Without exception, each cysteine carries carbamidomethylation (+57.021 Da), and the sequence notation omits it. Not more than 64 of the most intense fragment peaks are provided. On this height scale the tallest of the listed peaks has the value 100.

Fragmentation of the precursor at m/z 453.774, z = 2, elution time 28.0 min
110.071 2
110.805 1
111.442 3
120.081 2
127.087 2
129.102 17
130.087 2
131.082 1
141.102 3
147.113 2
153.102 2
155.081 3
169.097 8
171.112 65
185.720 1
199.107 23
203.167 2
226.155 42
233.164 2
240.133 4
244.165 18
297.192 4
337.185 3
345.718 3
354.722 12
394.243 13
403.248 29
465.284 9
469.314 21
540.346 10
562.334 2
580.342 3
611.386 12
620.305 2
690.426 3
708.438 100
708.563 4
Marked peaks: 147.113 [y1] | 244.165 [y2] | 469.314 [y4] | 540.346 [y5] | 611.386 [y6] | 708.438 [y7] | 354.722 [y7++] | 403.248 [y8++] | 199.107 [b2] | 129.102 [y1-H2O] | 130.087 [y1-NH3] | 226.155 [y2-H2O] | 171.112 [a2] | 141.102 [internal PA-CO] | 169.097 [internal PA] | 240.133 [internal PAA] | 297.192 [internal APK] | 337.185 [internal PPAA] | 394.243 [internal APKP] | 465.284 [internal PAAPK] | 562.334 [internal PPAAPK]
Proposed peptide: TPPAAPKPK [0.99]
PTMs: none | Chemical formula: C42H71N11O11 | Intensity explained: 92% | Backbone bonds with an ion: 7 of 8 | From protein: PHD finger protein 21A (PHF21A, Q96BD5) | Position in protein: 350-358 | Organism: Homo sapiens | Measured neutral mass: 905.533 Da | Residues the ladder does not order: P6-K7

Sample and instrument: Taxon: Homo sapiens. The method of fragmentation was HCD.